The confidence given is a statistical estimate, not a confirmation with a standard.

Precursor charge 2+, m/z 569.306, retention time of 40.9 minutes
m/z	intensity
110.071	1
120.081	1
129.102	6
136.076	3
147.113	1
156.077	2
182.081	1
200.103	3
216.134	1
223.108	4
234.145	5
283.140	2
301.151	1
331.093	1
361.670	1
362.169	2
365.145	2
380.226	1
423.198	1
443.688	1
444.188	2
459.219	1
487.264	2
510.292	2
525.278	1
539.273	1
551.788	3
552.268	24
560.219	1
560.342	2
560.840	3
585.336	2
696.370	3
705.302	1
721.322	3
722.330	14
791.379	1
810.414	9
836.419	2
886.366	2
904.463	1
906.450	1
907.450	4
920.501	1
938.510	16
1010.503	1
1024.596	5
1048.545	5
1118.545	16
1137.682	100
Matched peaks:
147.113 y(1)
234.145 y(2)
510.292 y(4)
696.370 y(5)
810.414 y(6)
938.510 y(7)
200.103 b(2)
791.379 b(6)
904.463 b(7)
129.102 y(1)-H2O
216.134 y(2)-H2O
920.501 y(7)-H2O
525.278 y(8)-NH3++
136.076 Y immonium
Candidate: AQKNWYISK
ID confidence: very strong
Also possible: none
Molecular formula: C53H80N14O14
Monoisotopic mass: 1136.5978 Da
Explained intensity: 20%
Bond coverage: 7 of 8
Organism: Homo sapiens
Precursor neutral mass: 1136.597 Da
Residues the ladder does not order: A1-Q2

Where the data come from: The sample derives from Homo sapiens. The sample: material: primary tumor tissue (colon); clinical group: colorectal adenocarcinoma; extract: HLA class I peptides (W6/32 immunoprecipitation). Peptides analyzed as is, no protease digest. Instrument: Orbitrap Ascend.